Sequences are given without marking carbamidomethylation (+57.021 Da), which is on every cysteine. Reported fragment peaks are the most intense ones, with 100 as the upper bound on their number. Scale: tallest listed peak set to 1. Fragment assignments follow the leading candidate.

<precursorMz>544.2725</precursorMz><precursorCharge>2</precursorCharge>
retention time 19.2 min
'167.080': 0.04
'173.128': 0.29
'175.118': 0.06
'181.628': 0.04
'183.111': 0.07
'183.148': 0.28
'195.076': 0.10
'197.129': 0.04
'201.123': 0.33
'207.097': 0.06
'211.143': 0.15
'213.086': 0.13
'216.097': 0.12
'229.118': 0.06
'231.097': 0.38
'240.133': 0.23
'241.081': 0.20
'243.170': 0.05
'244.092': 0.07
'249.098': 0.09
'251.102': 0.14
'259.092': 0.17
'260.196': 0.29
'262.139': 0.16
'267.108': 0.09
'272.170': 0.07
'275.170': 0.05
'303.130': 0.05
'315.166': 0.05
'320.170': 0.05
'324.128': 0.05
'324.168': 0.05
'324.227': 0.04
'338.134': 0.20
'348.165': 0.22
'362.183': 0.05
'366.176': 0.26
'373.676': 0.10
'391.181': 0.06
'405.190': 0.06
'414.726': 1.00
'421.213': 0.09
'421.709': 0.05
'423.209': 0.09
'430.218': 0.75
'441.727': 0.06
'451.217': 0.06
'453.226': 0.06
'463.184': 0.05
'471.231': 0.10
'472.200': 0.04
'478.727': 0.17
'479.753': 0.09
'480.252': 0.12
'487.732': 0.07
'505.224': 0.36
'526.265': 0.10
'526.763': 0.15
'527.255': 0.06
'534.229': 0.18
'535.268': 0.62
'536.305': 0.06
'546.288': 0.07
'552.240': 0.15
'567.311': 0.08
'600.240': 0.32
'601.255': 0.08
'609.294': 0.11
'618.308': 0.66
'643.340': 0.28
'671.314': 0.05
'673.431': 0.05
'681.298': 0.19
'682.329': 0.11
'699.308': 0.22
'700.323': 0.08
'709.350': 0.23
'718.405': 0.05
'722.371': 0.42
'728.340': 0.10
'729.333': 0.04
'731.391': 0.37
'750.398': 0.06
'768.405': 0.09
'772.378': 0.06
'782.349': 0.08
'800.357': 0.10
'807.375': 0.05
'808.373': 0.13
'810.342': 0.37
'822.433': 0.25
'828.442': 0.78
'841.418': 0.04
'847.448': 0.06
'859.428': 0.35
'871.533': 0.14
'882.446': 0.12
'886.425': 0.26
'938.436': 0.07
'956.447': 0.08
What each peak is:
* 201.12 = a2
* 229.12 = b2
* 243.17 = y2-NH3
* 260.20 = y2
* 324.13 = internal HGE
* 348.17 = b3-H2O
* 366.18 = b3
* 405.19 = b4-H2O
* 421.21 = y7-H2O++
* 421.71 = y7-NH3++
* 430.22 = y7++
* 463.18 = internal GEFE
* 478.73 = b8++
* 479.75 = y8++
* 534.23 = b5-H2O
* 535.27 = precursor-H2O++
* 536.31 = y4
* 552.24 = b5
* 671.31 = a6
* 681.30 = b6-H2O
* 699.31 = b6
* 722.37 = y6
* 810.34 = b7-H2O
* 841.42 = y7-H2O
* 859.43 = y7
* 938.44 = b8-H2O
* 956.45 = b8
Best candidate: EVHGEFEKL [0.99]
Modifications: none; Matched intensity: 33%; Backbone bonds with an ion: 7 of 8; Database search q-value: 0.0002; Protein: V-type proton ATPase catalytic subunit A (VMA1, P17255); Residues: 1050-1058; Protein's organism: Saccharomyces cerevisiae; Neutral mass: 1086.530 Da; Termini: one end was not made by the enzyme

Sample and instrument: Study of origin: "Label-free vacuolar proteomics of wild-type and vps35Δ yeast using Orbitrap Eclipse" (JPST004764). The biological material was derived from Saccharomyces cerevisiae. For digestion, trypsin was used. How were the spectra acquired? On Orbitrap Eclipse, using HCD.